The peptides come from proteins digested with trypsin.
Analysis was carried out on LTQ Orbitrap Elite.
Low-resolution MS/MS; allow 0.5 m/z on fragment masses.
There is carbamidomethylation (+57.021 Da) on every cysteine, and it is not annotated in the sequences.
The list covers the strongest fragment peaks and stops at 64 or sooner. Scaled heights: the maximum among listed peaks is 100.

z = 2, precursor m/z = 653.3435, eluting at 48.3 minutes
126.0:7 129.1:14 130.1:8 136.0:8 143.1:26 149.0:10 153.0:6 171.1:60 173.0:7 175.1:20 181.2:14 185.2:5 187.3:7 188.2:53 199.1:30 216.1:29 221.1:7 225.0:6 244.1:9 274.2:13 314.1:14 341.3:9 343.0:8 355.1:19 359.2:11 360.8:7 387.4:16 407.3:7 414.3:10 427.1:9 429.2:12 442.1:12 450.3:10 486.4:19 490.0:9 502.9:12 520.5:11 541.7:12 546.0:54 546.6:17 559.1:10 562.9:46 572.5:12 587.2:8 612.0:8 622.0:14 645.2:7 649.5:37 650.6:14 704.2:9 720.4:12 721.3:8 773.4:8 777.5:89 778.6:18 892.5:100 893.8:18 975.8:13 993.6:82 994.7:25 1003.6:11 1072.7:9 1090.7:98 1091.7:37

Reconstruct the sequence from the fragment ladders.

The precursor's neutral mass is 1304.672 Da, given m/z 653.3435 and charge 2+.

y ladder, read from the C-terminal end, beginning with water plus a proton (19.018):
y1 175.1: +156.1 = R
y2 274.2: +99.1 = V
y3 387.4: +113.2 = L/I
y4 486.4: +99.0 = V
y5 649.5: +163.1 = Y
y6 720.4: +70.9 = A
y7 777.5: +57.1 = G
y8 892.5: +115.0 = D
y9 993.6: +101.1 = T
y10 1090.7: +97.1 = P
What is left from the last y ion to MH+: 215.0 = perhaps K/Q + S, or N + T (order unknown)

Take a proton (1.007) as the start and read the b series from the N-terminus:
b2 216.1: +215.1 = perhaps K/Q + S, or N + T (order unknown)
b4 414.3: +198.2 = perhaps P + T, or V + V (order unknown)

These steps get as far as [215.1]PTDGAYVLVR, leaving the gaps open. L = Leu or Ile.

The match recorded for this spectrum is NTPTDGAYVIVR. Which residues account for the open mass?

- NT: calculated 215.091, observed 215.1
Its calculated mass is 1304.672 Da, and the precursor gives 1304.672.

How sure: 99%
Peak annotations:
m/z 175.1: y_1+
m/z 274.2: y_2+
m/z 387.4: y_3+
m/z 486.4: y_4+
m/z 649.5: y_5+
m/z 720.4: y_6+
m/z 360.8: y_6++
m/z 777.5: y_7+
m/z 892.5: y_8+
m/z 993.6: y_9+
m/z 1090.7: y_10+
m/z 546.0: y_10++
m/z 216.1: b_2+
m/z 414.3: b_4+
m/z 199.1: b_2-NH3+
m/z 188.2: a_2+
m/z 136.0: immonium Y
m/z 650.6: y_5+ iso1
m/z 778.6: y_7+ iso1
m/z 994.7: y_9+ iso1
m/z 1091.7: y_10+ iso1